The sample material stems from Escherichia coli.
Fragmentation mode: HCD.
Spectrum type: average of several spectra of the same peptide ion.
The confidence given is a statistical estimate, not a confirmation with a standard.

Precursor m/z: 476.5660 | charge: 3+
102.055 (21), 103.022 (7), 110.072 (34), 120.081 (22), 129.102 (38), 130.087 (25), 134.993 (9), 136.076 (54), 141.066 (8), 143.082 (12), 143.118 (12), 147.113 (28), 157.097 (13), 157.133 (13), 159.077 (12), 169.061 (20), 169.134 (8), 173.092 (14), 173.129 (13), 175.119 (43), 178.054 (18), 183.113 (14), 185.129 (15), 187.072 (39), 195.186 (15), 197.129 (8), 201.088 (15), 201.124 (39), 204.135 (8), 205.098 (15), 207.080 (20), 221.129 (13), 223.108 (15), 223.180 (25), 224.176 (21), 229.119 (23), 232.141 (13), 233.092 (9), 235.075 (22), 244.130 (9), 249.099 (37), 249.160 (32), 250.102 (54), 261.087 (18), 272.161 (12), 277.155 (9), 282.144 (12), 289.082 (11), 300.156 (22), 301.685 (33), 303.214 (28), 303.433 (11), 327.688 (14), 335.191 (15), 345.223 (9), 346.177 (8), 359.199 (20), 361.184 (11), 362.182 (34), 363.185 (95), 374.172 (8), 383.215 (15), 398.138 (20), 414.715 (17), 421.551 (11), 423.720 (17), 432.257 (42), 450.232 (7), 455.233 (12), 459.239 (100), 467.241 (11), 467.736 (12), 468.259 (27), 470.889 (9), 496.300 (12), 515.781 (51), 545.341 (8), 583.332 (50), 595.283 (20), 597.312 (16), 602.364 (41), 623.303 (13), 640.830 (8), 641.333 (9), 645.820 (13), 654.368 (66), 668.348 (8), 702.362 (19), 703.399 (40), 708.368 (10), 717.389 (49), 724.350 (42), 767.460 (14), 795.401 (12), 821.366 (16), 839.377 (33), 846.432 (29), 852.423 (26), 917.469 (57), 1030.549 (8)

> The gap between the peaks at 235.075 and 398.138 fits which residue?
Gap: 163.063 | Match: tyrosine (Y) | Residue mass: 163.063

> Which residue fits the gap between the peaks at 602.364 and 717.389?
The spacing comes out at 115.025. That corresponds to aspartate (D), residue mass 115.027.

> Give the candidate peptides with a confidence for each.
1) (mmts)-TSYIAEDGIEKR - 0.99

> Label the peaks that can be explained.
imm(E) at 102.055 | imm(Y) at 136.076 | y1+ at 175.119 | a2+ at 207.080 | b2+ at 235.075 | internal-GIE-H2O at 282.144 | internal-GIE at 300.156 | y5++ at 301.685 | y2+ at 303.214 | y6++ at 359.199 | b3+ at 398.138 | y7-H2O++ at 414.715 | y7++ at 423.720 | y3+ at 432.257 | y8-H2O++ at 450.232 | y8++ at 459.239 | precursor-NH3+++ at 470.889 | y9++ at 515.781 | y4+ at 545.341 | y10++ at 597.312 | y5+ at 602.364 | y11++ at 640.830 | y11++ isotope at 641.333 | y6+ at 717.389 | y7+ at 846.432 | y8+ at 917.469 | y9+ at 1030.549

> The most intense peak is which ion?
The signal at m/z 459.239 corresponds to y8++, namely the last 8 residues (AEDGIEKR), charge 2+.